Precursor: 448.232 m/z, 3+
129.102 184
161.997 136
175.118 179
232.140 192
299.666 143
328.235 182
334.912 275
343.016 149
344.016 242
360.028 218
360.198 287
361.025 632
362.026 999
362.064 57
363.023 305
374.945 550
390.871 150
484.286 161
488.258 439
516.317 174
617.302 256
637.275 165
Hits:
- K(gg)IQNQEQQGR (99%)
Chemical formula: C53H91N21O20; Bond coverage: 7 of 9; Source protein: Titin (Ttn, A2ASS6); Position in protein: 35157-35166; Protein's organism: Mus musculus; Neutral mass: 1341.674 Da
Peak assignments:
129.102 184 unassigned
161.997 136 unassigned
175.118 179 y1
232.140 192 y2
299.666 143 b4++
328.235 182 a2
334.912 275 unassigned
343.016 149 unassigned
344.016 242 unassigned
360.028 218 unassigned
360.198 287 y3
361.025 632 unassigned
362.026 999 unassigned
362.064 57 unassigned
363.023 305 unassigned
374.945 550 unassigned
390.871 150 unassigned
484.286 161 b3
488.258 439 y4
516.317 174 unassigned
617.302 256 y5
637.275 165 unassigned

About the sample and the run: The sample is from Mus musculus. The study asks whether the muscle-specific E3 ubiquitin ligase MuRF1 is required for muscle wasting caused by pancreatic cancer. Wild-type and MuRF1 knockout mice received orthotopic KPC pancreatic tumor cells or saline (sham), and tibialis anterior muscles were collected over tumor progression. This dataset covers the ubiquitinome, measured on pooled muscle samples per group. Experimental condition: material: tibialis anterior muscle (pooled); extract: diGly (K-ε-GG) ubiquitin remnant peptide enrichment. Protease for the digest: trypsin. The peptide ions were fragmented by HCD; the mass spectrometer was Orbitrap Fusion Lumos.